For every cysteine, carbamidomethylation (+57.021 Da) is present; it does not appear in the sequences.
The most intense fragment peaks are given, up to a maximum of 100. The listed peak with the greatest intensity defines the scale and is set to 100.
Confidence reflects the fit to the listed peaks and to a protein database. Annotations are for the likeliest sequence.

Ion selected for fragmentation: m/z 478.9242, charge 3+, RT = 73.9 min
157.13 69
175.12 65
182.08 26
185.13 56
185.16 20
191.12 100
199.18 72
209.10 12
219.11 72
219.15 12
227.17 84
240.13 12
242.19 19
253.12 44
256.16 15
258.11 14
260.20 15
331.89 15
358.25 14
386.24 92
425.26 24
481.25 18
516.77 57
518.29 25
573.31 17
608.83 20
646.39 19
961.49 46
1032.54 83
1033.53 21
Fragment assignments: 175.12 = y(1)+ | 518.29 = y(4)+ | 646.39 = y(5)+ | 961.49 = y(8)+ | 481.25 = y(8)++ | 1032.54 = y(9)+ | 516.77 = y(9)++ | 573.31 = y(10)++ | 608.83 = y(11)++ | 219.11 = b(2)+ | 191.12 = a(2)+ | 157.13 = AI-CO internal | 185.13 = AI internal | 256.16 = AAI internal | 258.11 = AGE internal
Match: FAAIAGEEKEITR - almost certain, 99%
Modifications: none; Calculated monoisotopic mass: 1433.7514 Da; Mass error: -0.5 ppm; Share of listed intensity explained: 58%; Bond coverage: 7 of 12; Residues the ladder does not order: F1-A2, G6-E8, E10-T12

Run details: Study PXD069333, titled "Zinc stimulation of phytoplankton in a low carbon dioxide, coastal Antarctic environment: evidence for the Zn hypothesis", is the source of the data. Shipboard incubation experiments with natural coastal Antarctic phytoplankton communities tested whether zinc, iron and vitamin B12 limit growth. Seawater was amended with iron, zinc, B12, combinations, or the iron chelator desferrioxamine B, and the biomass was analysed by metaproteomics to detect zinc and iron stress proteins. Conditions of this sample: organism: marine phytoplankton community (marine metagenome); material: seawater particulate biomass on GFF filter; setting: coastal Antarctic surface ocean, shipboard incubation. enzyme=trypsin. Which instrument? Orbitrap Fusion.